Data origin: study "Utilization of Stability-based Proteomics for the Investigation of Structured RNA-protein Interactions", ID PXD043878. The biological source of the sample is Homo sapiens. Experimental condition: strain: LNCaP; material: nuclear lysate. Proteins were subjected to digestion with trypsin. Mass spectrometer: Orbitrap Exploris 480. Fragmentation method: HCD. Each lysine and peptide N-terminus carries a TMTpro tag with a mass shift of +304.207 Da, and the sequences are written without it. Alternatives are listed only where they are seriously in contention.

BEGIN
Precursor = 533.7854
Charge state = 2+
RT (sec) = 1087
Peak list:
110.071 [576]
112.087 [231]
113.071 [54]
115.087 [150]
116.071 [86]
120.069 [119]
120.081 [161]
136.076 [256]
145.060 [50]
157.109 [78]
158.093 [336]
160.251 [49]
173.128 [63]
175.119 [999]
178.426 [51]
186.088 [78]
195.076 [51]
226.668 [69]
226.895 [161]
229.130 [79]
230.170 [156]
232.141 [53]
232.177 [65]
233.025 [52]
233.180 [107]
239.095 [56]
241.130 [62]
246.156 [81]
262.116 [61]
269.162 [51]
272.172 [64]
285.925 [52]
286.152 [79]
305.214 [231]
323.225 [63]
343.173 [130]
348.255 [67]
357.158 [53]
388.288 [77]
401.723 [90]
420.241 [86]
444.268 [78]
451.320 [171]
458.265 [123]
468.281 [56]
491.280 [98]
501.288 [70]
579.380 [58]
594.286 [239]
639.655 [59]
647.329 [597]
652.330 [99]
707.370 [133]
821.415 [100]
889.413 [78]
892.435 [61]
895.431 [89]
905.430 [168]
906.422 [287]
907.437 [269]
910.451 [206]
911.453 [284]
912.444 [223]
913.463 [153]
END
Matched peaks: y1 175.119 | y6 647.329 | y1-NH3 158.093 | b3 594.286 | whole tag 305.214 | Imm-R-NH3 112.087 | b4 707.370 | y3-NH3 343.173 | b5 821.415 | b2 491.280 | b1 420.241 | y2 246.156 | y2-NH3 229.130 | y1-H2O 157.109
Candidate peptides: {"DACLNAR": "99%"}
Mass error: +0.1 ppm; Cleavages seen: 6 of 6; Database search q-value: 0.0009; Protein: Sarcoplasmic/endoplasmic reticulum calcium ATPase 2 (ATP2A2, P16615); Taxon: Homo sapiens; Measured neutral mass: 1065.556 Da